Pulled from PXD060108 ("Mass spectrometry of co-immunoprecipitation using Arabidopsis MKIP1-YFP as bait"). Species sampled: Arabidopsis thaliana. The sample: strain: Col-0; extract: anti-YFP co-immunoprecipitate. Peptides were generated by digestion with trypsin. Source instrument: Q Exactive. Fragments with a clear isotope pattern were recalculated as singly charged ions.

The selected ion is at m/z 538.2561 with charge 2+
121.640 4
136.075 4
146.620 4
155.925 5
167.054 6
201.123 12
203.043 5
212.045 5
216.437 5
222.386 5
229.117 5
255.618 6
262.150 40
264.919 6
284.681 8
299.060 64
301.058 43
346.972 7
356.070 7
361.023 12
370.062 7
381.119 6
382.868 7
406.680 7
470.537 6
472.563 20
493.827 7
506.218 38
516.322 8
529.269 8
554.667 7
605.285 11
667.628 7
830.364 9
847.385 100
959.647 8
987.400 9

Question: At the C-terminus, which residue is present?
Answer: Arginine, i.e. R.

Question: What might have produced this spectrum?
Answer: VENQVEDSR
Estimated probability: 0.98

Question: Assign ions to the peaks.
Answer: 201.12: a2+; 229.12: b2+; 262.15: y2+; 506.22: y4+; 605.29: y5+; 830.36: y7-NH3+; 847.39: y7+

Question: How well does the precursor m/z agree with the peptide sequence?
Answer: m/z (calc) = 538.2544; error = +3.2 ppm.

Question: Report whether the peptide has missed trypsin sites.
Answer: None present.